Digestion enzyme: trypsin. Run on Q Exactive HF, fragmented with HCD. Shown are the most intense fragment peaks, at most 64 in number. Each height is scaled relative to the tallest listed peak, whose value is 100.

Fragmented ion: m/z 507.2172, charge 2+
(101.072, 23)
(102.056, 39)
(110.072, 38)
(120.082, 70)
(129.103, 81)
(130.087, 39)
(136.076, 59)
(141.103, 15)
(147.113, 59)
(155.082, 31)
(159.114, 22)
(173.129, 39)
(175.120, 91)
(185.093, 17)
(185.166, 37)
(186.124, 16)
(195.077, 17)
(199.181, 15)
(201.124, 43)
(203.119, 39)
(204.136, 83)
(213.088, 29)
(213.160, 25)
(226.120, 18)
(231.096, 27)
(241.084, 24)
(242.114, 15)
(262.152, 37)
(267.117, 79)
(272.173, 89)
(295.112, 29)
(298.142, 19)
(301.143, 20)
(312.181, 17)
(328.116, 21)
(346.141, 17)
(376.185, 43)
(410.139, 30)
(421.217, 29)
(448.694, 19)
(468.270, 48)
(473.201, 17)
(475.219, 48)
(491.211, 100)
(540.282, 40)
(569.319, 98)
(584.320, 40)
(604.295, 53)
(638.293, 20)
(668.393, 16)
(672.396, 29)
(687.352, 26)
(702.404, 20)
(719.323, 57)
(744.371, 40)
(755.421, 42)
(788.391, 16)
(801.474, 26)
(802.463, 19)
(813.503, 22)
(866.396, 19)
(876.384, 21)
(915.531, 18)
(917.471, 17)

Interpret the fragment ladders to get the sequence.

Precursor m/z 507.2172 at 2+ works out to 1012.420 Da neutral mass.

Stepping through the y ions from the C-terminus, beginning from water plus a proton (19.018):
y1 147.113: +128.095 = K
y2 204.136: +57.023 = G
y4 376.185: +172.049 = maybe D + G; order not shown
y5 491.211: +115.026 = tentatively D
y6 604.295: +113.084 = L/I
y7 719.323: +115.028 = D
y8 866.396: +147.073 = F
Step from the final y ion to the whole peptide (MH+): 147.03 = M(+15.99)

b-ion ladder, read starting at the N-terminus, from a single proton (1.007):
b2 295.112: +294.105 = maybe F + M(+15.99), or M + Y; order not shown
b3 410.139: +115.027 = D

From these steps alone: M(ox)FDL(115.026 Da)(172.049 Da)GK. Any L could be I.

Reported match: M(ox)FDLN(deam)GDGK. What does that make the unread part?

115.026: N(deam), 115.027 by calculation
172.049: GD, 172.048 by calculation
The peptide's calculated mass is 1012.417 Da.

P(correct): 99%
Peaks accounted for:
ion	m/z
F immonium	120.082
y_1-H2O	129.103
y_1-NH3	130.087
y_1	147.113
y_2-H2O	186.124
y_2	204.136
a_2	267.117
b_2	295.112
b_3-CH4SO	346.141
y_4	376.185
b_3	410.139
y_5-H2O	473.201
parent-CH4SO²⁺	475.219
y_5	491.211
y_6	604.295
y_7	719.323
y_8	866.396